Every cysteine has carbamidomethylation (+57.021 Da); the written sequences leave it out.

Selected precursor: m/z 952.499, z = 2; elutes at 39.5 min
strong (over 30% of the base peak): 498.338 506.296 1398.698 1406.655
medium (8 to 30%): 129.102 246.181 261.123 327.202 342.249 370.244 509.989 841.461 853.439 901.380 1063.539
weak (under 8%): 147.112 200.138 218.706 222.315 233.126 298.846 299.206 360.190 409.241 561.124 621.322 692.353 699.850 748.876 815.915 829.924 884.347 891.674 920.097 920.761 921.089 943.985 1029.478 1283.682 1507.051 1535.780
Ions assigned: 506.296 (y4) | 1406.655 (y13) | 1398.698 (b14) | 498.338 (b5) | 129.102 (y1-H2O) | 1063.539 (y10) | 370.244 (b4) | 342.249 (a4) | 246.181 (y2) | 841.461 (b8) | 261.123 (internal PY) | 943.985 (precursor-NH3²⁺) | 699.850 (b14²⁺) | 299.206 (internal KGL) | 233.126 (internal PY-CO) | 1283.682 (b13) | 621.322 (y5) | 692.353 (y6) | 360.190 (internal PYV) | 815.915 (y15-NH3²⁺) | 409.241 (y3) | 200.138 (b2) | 147.112 (y1)
ID: AKGLKPMDSNGLADPYVK
Certainty: 0.99
Molecular formula: C84H138N22O26S
Intensity explained: 78%
Cleavages seen: 10 of 17
Protein: Rabphilin-3A (RPH3A, Q9Y2J0)
Taxon: Homo sapiens
Neutral mass: 1902.983 Da

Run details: Sampled organism(s): Homo sapiens. The peptides result from digestion with trypsin. Fragmentation mode: HCD.